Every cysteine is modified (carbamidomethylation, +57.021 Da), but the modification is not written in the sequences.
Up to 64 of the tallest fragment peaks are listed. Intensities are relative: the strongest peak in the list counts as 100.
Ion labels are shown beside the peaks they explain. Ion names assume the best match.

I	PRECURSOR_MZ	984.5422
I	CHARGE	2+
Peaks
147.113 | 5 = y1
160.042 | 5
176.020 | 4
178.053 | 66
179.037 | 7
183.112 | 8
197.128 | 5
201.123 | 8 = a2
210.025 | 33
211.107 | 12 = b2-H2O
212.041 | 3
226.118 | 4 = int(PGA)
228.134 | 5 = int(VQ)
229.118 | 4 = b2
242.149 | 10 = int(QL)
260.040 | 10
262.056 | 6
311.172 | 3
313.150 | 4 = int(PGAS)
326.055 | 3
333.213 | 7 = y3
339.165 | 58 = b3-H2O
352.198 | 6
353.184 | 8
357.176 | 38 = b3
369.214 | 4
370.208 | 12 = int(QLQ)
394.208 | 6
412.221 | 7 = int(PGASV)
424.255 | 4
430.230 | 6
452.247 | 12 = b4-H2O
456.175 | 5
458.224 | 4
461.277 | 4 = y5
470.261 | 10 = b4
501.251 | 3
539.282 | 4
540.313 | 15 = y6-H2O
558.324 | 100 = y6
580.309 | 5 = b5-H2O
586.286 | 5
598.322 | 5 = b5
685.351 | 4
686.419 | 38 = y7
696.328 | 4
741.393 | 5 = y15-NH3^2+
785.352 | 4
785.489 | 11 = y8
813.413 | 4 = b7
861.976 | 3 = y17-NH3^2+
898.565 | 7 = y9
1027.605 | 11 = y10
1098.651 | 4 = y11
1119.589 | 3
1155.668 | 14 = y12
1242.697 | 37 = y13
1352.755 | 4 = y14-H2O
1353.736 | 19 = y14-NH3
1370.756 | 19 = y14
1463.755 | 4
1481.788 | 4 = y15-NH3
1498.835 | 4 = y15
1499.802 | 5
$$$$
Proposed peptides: {"EVQLQQSGAELVKPGASVK": 0.99}
Modifications: none; Formula: C85H146N24O29; Theoretical neutral mass: 1967.0688 Da; Precursor mass error: +0.6 ppm; Explained intensity: 69%; Bond coverage: 15 of 18; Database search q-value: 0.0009; Observed mass: 1967.070 Da; Order not shown by the fragments: E1-V2, G15-A16, S17-V18

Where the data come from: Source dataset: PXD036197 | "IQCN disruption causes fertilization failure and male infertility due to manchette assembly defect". The sample under study is from Mus musculus. Sample details: strain: C57BL/6J; material: testis; time: 8 weeks of age; extract: calmodulin immunoprecipitation eluate. Protease for the digest: trypsin. The experiment used Q Exactive HF as its mass spectrometer. The peak lists were processed by MaxQuant, which moves fragments of known charge to their 1+ m/z.